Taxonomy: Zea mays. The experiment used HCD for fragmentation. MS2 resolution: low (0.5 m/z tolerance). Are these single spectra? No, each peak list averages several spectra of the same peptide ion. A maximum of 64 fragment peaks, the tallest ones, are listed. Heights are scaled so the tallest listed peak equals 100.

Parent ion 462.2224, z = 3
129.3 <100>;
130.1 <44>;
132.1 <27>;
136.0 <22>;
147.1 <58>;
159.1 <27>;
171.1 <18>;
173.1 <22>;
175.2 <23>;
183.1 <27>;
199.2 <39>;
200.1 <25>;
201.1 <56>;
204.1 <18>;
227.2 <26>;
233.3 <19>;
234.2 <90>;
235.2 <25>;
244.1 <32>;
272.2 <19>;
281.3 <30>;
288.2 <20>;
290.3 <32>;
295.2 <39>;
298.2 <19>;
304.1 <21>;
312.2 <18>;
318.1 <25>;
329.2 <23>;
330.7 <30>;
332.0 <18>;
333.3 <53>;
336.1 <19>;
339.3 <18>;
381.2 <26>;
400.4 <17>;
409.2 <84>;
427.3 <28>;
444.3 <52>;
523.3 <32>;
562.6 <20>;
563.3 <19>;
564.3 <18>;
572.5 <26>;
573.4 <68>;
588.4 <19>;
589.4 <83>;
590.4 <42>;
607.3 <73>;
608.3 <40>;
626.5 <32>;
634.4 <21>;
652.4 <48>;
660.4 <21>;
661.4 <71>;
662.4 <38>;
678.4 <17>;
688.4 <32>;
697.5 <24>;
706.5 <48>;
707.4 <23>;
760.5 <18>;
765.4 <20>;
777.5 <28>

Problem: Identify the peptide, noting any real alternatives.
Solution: EC[Carbamidomethyl]HPTVAQEVSK
Confidence: very strong, 99%
Close rivals: n/a

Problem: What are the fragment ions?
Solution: 147.1 [y1], 234.2 [y2], 290.3 [b2], 333.3 [y3], 409.2 [b3-H2O], 427.3 [b3], 590.4 [y5], 607.3 [b5-H2O], 661.4 [y6], 662.4 [y6 iso1], 760.5 [y7]

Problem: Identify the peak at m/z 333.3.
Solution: That peak, m/z 333.3, is y3: the last 3 residues (VSK), charge 1+.

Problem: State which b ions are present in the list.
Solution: b2 and b3.

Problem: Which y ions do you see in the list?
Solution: y1, y2, y3, y5, y6 and y7.